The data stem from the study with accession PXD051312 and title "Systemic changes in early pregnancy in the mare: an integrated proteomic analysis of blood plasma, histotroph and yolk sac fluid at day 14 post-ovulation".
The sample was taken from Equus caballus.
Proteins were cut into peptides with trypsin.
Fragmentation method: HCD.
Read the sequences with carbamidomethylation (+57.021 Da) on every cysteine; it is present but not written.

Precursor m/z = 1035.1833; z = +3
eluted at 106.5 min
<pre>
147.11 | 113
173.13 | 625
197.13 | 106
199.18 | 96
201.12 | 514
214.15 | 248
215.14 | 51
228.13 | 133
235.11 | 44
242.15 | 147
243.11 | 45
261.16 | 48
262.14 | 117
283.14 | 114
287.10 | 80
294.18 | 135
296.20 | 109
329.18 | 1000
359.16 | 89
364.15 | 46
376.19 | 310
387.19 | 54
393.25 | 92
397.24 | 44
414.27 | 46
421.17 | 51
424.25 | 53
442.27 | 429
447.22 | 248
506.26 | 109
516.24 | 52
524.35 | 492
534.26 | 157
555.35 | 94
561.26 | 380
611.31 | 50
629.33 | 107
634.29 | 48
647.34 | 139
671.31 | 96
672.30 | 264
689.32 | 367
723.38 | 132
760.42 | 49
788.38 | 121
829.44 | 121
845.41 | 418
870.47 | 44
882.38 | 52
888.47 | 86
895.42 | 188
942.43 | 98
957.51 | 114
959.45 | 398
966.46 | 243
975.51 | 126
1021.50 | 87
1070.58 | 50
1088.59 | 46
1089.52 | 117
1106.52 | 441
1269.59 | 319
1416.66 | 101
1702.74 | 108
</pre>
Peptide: TVQILGTDFILSLGDNFYFNGVQNANDK (confident)
Error: -0.6 ppm; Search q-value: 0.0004; Precursor neutral mass: 3102.528 Da
Labelled peaks:
* 147.11 = y1
* 262.14 = y2
* 376.19 = y3
* 447.22 = y4
* 561.26 = y5
* 689.32 = y6
* 788.38 = y7
* 845.41 = y8
* 959.45 = y9
* 1106.52 = y10
* 1269.59 = y11
* 1416.66 = y12
* 1702.74 = y15
* 201.12 = b2
* 329.18 = b3
* 442.27 = b4
* 555.35 = b5
* 975.51 = b9
* 359.16 = y3-NH3
* 671.31 = y6-H2O
* 672.30 = y6-NH3
* 942.43 = y9-NH3
* 424.25 = b4-H2O
* 957.51 = b9-H2O
* 173.13 = a2
* 414.27 = a4
* 214.15 = QI-CO internal
* 228.13 = VQ internal
* 242.15 = QI internal
* 243.11 = QN internal
* 261.16 = FI internal
* 287.10 = GDN internal
* 364.15 = TDF internal
* 387.19 = LGTD internal
* 421.17 = GTDF internal